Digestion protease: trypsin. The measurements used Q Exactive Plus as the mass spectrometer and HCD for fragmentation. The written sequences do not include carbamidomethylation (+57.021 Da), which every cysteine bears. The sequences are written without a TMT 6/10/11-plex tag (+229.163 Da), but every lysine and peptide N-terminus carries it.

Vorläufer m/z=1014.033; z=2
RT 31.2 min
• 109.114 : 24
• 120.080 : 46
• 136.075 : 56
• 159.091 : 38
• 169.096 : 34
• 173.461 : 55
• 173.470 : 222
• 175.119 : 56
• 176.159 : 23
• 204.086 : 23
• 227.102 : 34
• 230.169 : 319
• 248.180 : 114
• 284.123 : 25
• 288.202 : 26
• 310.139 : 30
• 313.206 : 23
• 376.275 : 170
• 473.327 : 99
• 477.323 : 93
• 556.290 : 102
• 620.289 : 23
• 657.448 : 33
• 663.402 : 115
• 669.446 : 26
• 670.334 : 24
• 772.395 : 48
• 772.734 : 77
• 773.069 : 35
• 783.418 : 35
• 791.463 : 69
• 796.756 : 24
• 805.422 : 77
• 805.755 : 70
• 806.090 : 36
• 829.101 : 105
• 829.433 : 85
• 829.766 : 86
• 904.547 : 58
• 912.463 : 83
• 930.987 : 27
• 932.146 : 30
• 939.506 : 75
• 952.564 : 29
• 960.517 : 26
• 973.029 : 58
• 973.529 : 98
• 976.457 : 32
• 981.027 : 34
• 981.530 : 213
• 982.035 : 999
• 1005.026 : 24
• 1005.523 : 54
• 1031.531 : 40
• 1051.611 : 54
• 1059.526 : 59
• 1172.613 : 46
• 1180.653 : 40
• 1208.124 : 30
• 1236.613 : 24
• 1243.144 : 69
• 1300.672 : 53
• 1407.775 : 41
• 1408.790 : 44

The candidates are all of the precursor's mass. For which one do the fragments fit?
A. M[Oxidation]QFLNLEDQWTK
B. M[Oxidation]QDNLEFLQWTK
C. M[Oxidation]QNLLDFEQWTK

B, M[Oxidation]QDNLEFLQWTK. Compare the matched b and y ions: 5 for A, 11 for B and 7 for C.

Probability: 0.99
Explained peaks: 376.275 is y1; 477.323 is y2; 663.402 is y3; 791.463 is y4; 904.547 is y5; 1051.611 is y6; 1180.653 is y7; 1407.775 is y9; 620.289 is b3; 976.457 is b6; 1236.613 is b8; 556.290 is b3-64; 670.334 is b4-64; 783.418 is b5-64; 912.463 is b6-64; 1059.526 is b7-64; 1172.613 is b8-64; 1300.672 is b9-64; 982.035 is parent-64^2+; 1005.026 is parent-18^2+; 1005.523 is parent-17^2+; 120.080 is immonium F; 159.091 is immonium W; 230.169 is tag ion; 1408.790 is y9 13C